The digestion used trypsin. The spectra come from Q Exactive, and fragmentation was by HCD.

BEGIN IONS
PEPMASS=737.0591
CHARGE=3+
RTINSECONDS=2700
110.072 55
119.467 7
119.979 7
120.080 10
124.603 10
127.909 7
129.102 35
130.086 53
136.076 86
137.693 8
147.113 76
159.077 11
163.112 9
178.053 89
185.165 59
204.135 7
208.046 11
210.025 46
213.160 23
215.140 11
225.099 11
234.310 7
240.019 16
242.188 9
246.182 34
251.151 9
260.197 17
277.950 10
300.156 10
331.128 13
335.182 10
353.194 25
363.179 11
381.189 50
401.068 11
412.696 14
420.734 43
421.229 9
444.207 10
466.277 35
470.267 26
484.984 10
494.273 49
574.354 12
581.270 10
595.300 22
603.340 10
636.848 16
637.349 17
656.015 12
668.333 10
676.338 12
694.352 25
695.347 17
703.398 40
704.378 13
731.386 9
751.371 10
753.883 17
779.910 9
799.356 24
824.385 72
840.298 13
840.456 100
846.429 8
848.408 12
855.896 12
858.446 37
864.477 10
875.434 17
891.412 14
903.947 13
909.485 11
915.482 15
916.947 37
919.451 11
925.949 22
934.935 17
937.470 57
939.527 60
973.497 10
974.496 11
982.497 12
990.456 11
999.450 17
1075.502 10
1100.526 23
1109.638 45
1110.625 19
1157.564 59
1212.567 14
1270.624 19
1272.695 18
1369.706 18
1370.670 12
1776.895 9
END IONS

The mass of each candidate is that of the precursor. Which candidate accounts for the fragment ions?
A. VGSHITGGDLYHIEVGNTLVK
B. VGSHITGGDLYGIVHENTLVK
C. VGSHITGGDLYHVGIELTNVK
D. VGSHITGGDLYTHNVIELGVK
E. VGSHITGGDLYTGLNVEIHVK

B
How many b and y ions does each candidate match? 16 for A, 25 for B, 16 for C, 13 for D and 13 for E.

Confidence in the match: confident
Ion assignments: 110.072 = imm H | 129.102 = a2 | 130.086 = y1-NH3 | 136.076 = imm Y | 147.113 = y1 | 159.077 = int(TG) | 185.165 = int(IV-CO) | 213.160 = int(IV) | 215.140 = int(IT) | 225.099 = int(SH) | 246.182 = y2 | 251.151 = int(HI) | 353.194 = a4 | 363.179 = b4-H2O | 381.189 = b4 | 412.696 = b9^2+ | 420.734 = y7^2+ | 466.277 = a5 | 470.267 = y8^2+ | 494.273 = b5 | 574.354 = y5 | 636.848 = y11^2+ | 637.349 = y11^2+ M+1 | 656.015 = y18^3+ | 703.398 = y6 | 731.386 = p-NH3^3+ | 753.883 = b15^2+ | 824.385 = b9 | 840.456 = y7 | 858.446 = y16^2+ | 875.434 = b17^2+ | 916.947 = b18-H2O^2+ | 919.451 = b10-H2O | 925.949 = b18^2+ | 937.470 = b10 | 939.527 = y8 | 973.497 = b19-H2O^2+ | 982.497 = b19^2+ | 1100.526 = b11 | 1109.638 = y10 | 1157.564 = b12 | 1270.624 = b13 | 1272.695 = y11 | 1369.706 = b14